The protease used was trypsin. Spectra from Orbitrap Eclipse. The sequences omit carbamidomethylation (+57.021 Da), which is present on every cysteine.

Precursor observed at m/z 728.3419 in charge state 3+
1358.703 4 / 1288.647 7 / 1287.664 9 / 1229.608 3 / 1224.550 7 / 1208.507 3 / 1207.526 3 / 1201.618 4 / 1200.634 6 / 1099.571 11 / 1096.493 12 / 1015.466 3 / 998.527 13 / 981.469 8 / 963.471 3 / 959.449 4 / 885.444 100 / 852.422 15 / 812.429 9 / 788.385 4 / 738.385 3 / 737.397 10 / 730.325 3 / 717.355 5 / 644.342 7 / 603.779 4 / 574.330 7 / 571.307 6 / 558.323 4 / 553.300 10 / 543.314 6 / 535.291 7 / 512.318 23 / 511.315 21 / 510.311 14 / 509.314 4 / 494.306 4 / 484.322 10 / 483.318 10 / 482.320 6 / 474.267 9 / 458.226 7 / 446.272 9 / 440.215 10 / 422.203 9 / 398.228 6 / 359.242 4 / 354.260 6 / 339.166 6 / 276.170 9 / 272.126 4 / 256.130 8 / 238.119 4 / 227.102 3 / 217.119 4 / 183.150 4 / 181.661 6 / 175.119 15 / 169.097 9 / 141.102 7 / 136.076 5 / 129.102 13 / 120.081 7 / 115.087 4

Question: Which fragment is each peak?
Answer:
ion	m/z
y1 +R	175.119
y3 +AL	359.242
y4 +S	446.272
y5 +Q	574.330
y6 +Y	737.397
y7 +D	852.422
y8 +E	981.469
y9 +D	1096.493
y10 +Q	1224.550
b6	644.342
b8 +PA	812.429
y10-NH3	1207.526
y10-H2O++	603.779
a2	115.087
F immonium	120.081
Y immonium	136.076

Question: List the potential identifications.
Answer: AAFKPEPAM[Oxidation]QDEDYQSALR 0.99